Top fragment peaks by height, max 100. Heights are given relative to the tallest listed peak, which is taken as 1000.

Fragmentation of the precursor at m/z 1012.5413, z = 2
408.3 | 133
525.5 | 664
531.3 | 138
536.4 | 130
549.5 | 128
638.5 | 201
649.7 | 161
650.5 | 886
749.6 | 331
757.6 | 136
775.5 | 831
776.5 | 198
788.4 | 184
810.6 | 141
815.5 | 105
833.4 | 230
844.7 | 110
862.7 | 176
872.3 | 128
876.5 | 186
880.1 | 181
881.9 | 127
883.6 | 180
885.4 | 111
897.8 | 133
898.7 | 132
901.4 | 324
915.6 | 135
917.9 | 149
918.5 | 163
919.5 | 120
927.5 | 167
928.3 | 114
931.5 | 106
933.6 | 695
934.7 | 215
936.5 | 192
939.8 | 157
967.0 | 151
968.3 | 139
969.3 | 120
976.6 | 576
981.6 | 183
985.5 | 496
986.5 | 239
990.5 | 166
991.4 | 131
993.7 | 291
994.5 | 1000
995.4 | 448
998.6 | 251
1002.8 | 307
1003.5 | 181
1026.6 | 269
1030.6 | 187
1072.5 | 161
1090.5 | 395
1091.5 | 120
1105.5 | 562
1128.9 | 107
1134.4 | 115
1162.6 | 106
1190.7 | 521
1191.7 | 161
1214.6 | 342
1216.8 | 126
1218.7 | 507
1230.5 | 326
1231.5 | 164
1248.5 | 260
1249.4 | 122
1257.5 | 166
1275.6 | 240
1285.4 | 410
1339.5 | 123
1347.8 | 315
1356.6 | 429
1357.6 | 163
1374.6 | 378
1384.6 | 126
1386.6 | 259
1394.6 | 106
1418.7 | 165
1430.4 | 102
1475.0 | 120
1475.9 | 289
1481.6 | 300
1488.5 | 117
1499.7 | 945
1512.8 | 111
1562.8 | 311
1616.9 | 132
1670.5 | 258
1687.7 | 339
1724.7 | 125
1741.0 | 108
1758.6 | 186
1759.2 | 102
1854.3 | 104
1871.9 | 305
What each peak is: y6 775.5 | y7 862.7 | y8 933.6 | y9^2 531.3 | y11 1285.4 | y13 1512.8 | b8 876.5 | b11 1162.6 | y8-18 915.6 | precursor-18^2 1003.5 | y6+i 776.5 | y8+i 934.7
Proposed peptide: VAEVLINHSQASVPAWFR, 0.95
PTMs: none
Precursor mass error: +2.0 ppm
Matched intensity: 14%
Species: Mus musculus
Observed mass: 2023.068 Da

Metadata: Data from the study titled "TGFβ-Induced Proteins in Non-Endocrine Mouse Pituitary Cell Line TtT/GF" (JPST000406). Biological source: Mus musculus. Sample conditions: strain: TtT/GF; material: cultured cells; silac mix: vehicle (light) and SB431542 TGFβ receptor I inhibitor (heavy); fraction: fraction 4. Protease for the digest: trypsin. The instrument was LTQ Orbitrap. The fragment scans are low resolution (about ±0.5 m/z).